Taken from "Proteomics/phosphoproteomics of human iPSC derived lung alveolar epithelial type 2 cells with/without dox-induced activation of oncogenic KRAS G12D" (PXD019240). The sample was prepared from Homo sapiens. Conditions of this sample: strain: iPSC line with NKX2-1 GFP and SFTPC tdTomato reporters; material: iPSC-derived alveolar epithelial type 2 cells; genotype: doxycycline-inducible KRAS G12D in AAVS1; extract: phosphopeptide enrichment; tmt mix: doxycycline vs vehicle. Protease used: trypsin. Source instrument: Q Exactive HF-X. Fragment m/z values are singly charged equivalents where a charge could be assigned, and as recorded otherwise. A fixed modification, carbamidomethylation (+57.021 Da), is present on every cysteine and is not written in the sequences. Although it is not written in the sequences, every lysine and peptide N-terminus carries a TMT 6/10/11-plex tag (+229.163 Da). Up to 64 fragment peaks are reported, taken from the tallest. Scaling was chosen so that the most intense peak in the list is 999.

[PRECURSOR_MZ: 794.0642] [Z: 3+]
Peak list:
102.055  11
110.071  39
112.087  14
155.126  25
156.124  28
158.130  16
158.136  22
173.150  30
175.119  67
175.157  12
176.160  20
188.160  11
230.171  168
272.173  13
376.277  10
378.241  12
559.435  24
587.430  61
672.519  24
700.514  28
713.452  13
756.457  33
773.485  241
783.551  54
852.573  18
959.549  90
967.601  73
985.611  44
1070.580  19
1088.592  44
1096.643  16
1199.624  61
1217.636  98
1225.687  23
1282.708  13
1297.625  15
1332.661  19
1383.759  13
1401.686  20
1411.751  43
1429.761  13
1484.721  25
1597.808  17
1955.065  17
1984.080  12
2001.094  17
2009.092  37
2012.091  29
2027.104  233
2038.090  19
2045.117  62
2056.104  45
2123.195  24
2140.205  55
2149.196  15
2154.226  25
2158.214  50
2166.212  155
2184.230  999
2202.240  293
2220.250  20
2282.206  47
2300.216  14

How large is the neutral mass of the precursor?
The value is 2379.171 Da, the product of (m/z − 1.00728) and 3.

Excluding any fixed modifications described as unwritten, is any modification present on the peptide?
Yes, it is modified: phosphorylation on T3 and phosphorylation on S4.

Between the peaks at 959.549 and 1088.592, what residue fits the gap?
The distance between the peaks is 129.043, which fits the residue mass of glutamate (E), 129.043.

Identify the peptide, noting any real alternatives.
  KLT[+79.9663]S[+79.9663]DEEGEPSGKR 99%

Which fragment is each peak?
ion	m/z
immonium E	102.055
immonium R-17	112.087
y1	175.119
intact tag	230.171
y5-18^2	378.241
a1	559.435
b1	587.430
a2	672.519
b2	700.514
y5-17	756.457
y5	773.485
b3-98	783.551
y7	959.549
y8-18	1070.580
y8	1088.592
y9-18	1199.624
y9	1217.636
y10	1332.661
y11-98	1401.686

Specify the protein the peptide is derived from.
RNA polymerase-associated protein LEO1 (LEO1, Q8WVC0), residues 627 to 640.